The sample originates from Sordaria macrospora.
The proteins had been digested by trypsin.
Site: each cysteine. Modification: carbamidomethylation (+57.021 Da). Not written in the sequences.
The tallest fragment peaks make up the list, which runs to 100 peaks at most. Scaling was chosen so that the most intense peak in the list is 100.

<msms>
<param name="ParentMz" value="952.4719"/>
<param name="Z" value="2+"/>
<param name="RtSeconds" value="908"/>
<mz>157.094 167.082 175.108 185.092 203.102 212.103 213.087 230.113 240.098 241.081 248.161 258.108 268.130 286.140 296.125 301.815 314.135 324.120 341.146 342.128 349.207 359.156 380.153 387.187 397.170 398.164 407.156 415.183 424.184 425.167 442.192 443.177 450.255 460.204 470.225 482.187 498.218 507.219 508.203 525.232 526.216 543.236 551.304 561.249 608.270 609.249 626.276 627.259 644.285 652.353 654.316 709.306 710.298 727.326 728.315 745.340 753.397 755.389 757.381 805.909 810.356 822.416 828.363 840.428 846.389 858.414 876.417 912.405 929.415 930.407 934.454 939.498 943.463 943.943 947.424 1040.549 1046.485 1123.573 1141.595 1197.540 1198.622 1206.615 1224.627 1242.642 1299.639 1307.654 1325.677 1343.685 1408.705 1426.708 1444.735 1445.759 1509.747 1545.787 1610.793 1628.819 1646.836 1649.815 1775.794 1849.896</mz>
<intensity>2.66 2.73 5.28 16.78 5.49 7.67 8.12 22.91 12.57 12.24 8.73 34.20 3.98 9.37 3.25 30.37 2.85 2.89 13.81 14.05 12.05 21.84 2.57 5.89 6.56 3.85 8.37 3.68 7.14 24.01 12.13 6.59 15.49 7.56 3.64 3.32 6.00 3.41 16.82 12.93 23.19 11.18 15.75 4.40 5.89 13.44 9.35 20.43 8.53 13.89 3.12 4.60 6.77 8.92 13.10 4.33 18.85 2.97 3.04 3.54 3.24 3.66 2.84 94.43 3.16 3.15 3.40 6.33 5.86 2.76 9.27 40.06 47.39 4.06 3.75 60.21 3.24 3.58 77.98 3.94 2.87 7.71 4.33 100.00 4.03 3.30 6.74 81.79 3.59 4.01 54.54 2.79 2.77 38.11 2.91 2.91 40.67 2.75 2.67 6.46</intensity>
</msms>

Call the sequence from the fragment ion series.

Precursor m/z 952.4719, charge 2+, neutral mass 1902.929 Da.

With water plus a proton (19.018) as the starting point, the y ladder from the C-terminus reads:
y2 248.161: +229.143 = a mass that would fit K + T
y3 349.207: +101.046 = T
y4 450.255: +101.048 = T
y5 551.304: +101.049 = T
y6 652.353: +101.049 = T
y7 753.397: +101.044 = T
y8 840.428: +87.031 = S
y9 939.498: +99.070 = V
y10 1040.549: +101.051 = T
y11 1141.595: +101.046 = T
y12 1242.642: +101.047 = T
y13 1343.685: +101.043 = T
y14 1444.735: +101.050 = T
y15 1545.787: +101.052 = T
y16 1646.836: +101.049 = T
From the last y ion up to MH+: 257.10 = a mass that would fit A + W, or C(+57.02) + P, or E + Q

b series | from N-terminus | start H+ (1.007):
b2 258.108: +257.101 = a mass that would fit A + W, or C(+57.02) + P, or E + Q
b3 359.156: +101.048 = T
b4 460.204: +101.048 = T
b5 561.249: +101.045 = T

So far the sequence reads [gap 257.101]TTTTTTTVSTTTTT[gap 229.143], with masses in place of the unread parts.

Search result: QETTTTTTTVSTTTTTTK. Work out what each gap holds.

QE weighs 257.101, for the gap of 257.101.
TK weighs 229.143, for the gap of 229.143.
Whole peptide: calculated 1902.927 Da, measured 1902.929.

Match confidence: confident
Interpreted peaks: 175.108 internal TT-CO, 185.092 internal TT-H2O, 203.102 internal TT, 230.113 a2, 240.098 b2-H2O, 241.081 b2-NH3, 248.161 y2, 258.108 b2, 341.146 b3-H2O, 342.128 b3-NH3, 349.207 y3, 359.156 b3, 442.192 b4-H2O, 443.177 b4-NH3, 450.255 y4, 460.204 b4, 543.236 b5-H2O, 551.304 y5, 561.249 b5, 644.285 b6-H2O, 652.353 y6, 745.340 b7-H2O, 753.397 y7, 822.416 y8-H2O, 840.428 y8, 846.389 b8-H2O, 939.498 y9, 943.463 precursor-H2O++, 947.424 b9-H2O, 1040.549 y10, 1123.573 y11-H2O, 1141.595 y11, 1224.627 y12-H2O, 1242.642 y12, 1325.677 y13-H2O, 1343.685 y13, 1444.735 y14, 1545.787 y15, 1628.819 y16-H2O, 1646.836 y16